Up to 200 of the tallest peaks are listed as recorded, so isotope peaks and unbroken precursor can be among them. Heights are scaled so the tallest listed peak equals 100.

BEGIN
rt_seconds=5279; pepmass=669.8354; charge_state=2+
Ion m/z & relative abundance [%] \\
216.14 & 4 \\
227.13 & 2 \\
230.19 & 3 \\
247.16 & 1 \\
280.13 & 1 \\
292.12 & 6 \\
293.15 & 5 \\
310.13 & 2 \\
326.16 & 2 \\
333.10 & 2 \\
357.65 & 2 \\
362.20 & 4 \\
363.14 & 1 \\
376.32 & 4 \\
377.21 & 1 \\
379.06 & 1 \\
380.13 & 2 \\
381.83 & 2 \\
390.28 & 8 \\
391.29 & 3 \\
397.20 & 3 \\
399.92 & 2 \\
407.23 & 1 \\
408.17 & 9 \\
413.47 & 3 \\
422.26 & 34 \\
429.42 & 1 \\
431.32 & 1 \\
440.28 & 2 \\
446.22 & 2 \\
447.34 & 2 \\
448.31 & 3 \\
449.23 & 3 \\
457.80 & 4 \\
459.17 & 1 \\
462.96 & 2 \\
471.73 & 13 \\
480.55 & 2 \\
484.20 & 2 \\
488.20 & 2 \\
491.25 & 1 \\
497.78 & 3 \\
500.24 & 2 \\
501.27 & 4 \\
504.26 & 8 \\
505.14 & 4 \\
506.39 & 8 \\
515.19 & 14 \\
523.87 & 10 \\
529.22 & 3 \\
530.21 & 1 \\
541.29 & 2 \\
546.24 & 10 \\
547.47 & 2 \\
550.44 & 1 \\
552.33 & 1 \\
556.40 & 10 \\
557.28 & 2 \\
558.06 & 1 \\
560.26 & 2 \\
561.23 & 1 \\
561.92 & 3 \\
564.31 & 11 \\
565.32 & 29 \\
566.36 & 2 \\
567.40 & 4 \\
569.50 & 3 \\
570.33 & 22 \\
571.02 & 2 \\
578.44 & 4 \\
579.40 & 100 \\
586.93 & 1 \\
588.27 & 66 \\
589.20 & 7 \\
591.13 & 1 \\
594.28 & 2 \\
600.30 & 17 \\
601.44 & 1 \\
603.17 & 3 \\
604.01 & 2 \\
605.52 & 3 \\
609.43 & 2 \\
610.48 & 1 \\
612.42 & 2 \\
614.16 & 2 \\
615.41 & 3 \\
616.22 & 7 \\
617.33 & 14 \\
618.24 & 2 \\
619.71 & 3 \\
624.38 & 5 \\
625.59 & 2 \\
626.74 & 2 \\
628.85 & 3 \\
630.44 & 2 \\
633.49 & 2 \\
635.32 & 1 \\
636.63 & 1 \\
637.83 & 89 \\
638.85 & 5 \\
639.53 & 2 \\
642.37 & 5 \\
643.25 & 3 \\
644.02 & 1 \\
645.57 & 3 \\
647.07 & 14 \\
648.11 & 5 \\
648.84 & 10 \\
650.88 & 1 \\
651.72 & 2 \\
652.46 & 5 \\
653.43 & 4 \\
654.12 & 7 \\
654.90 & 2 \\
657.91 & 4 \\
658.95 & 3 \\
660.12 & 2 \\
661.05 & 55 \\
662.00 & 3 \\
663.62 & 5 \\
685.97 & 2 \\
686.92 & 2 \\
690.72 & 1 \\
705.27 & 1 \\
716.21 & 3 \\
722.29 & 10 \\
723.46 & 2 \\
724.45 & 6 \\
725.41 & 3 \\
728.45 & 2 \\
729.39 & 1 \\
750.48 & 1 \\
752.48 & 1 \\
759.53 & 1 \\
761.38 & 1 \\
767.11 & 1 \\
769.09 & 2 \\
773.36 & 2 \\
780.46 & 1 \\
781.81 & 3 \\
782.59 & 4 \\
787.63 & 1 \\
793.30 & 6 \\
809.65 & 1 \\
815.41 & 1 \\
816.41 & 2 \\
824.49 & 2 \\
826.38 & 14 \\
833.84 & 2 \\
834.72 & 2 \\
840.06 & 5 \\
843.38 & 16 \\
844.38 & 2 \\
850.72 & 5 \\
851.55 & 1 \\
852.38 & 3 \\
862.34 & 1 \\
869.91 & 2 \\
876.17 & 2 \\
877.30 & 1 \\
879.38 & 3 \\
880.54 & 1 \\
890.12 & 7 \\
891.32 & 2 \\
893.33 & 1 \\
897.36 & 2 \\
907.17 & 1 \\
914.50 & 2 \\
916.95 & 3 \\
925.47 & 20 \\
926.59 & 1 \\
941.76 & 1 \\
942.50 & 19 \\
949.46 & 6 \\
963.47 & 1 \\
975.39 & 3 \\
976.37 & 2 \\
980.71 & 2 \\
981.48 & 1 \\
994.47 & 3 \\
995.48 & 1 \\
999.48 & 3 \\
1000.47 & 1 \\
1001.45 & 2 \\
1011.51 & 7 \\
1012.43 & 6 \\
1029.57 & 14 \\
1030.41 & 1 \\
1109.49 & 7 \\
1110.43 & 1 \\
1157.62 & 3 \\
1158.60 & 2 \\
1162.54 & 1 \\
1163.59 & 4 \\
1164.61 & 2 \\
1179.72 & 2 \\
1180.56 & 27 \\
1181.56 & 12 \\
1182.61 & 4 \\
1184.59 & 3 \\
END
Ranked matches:
- [+229.1629]-C[+57.0215]RAPEVSQY: high
Mods: a TMT 6/10/11-plex tag on the N-terminus and carbamidomethylation on C1 | Molecular formula: C54[13C]4H92N15[15N]O18S | Mass error: -2.9 ppm | Intensity explained: 36% | Bonds covered: 7 of 8 | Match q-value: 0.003 | Protein match: AP-2 complex subunit beta (Ap2b1, P62944) | Specificity: one end was not made by the enzyme | Order not fixed by the main ion series: P4-E5
Marked peaks: y3 +SQY (397.20), y6 +PEV (722.29), y7 +A (793.30), y8 +R (949.46), b1 +[+229.1629]-C[+57.0215] (390.28), b2 +R (546.24), b3 +A (617.33), b5 +PE (843.38), b5++ (422.26), b6 +V (942.50), b6++ (471.73), b7 +S (1029.57), b8 +Q (1157.62), b8++ (579.40), y2-H2O (292.12), y3-NH3 (380.13), b2-NH3 (529.22), b3-NH3 (600.30), b5-NH3 (826.38), b6-NH3 (925.47), b7-H2O (1011.51), a1 (362.20), parent-H2O++ (661.05), b1 isotope (391.29), b2-NH3 isotope (530.21), b3-NH3 isotope (601.44), b3 isotope (618.24), y6 isotope (723.46), b5 isotope (844.38), b6-NH3 isotope (926.59), b7 isotope (1030.41), b8 isotope (1158.60)

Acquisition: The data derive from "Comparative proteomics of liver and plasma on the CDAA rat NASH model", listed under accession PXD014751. The sample material stems from Rattus norvegicus. Sample details: strain: Han Wistar (RjHan:WI); time: 12 weeks on diet; diet: CDAA and CSAA animals mixed in one TMT plex. Proteins were digested with trypsin. Instrument = Orbitrap Fusion Lumos; fragmentation = CID. Fragment masses are of low resolution, good to about 0.5 m/z.